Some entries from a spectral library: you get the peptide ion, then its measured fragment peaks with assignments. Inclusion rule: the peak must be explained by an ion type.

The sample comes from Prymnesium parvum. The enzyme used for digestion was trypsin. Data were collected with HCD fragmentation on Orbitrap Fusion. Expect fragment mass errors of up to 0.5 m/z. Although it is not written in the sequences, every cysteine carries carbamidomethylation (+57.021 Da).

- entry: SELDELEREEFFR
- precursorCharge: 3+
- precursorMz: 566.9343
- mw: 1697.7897
157.16,13.7 "y1-H2O"
175.12,24.7 "y1"
189.08,97.2 "a2"
217.12,70.8 "b2"
442.12,6.8 "y6(2+)"
469.25,12.3 "y3"
563.22,10.0 "y8(2+)"
598.32,5.9 "y4"
618.81,6.2 "y9-H2O(2+)"
627.93,55.9 "y9(2+)"
685.29,48.1 "y10(2+)"
741.86,100.0 "y11(2+)"
806.38,5.7 "y12(2+)"
995.48,6.1 "y7-NH3"
//
Assignment confidence: 0.99

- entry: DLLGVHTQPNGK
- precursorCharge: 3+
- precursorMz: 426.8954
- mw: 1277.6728
129.11,16.2 "y1-H2O"
147.14,10.5 "y1"
187.15,3.9 "y2-NH3"
201.10,100.0 "a2"
204.14,11.8 "y2"
229.21,9.8 "b2"
301.12,5.0 "y3-NH3"
382.22,8.5 "y7-H2O(2+) or b4-NH3"
391.27,9.3 "y7(2+)"
397.21,4.9 "y4-H2O"
398.22,6.8 "y4-NH3"
415.21,21.1 "y4"
469.19,4.0 "y9(2+)"
644.31,9.1 "y6"
781.40,7.1 "y7"
//
Assignment confidence: 0.99

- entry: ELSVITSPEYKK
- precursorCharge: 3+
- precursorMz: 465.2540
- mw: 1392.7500
129.08,43.9 "y1-H2O"
136.13,14.7 "immonium Y"
147.09,24.0 "y1"
215.20,100.0 "a2"
225.12,22.4 "b2-H2O"
275.26,22.1 "y2"
312.19,25.3 "b3-H2O"
332.69,24.0 "y5(2+)"
438.34,25.1 "y3"
664.35,64.5 "y5"
751.44,48.6 "y6"
852.52,65.0 "y7"
965.59,25.4 "y8"
//
Assignment confidence: 0.99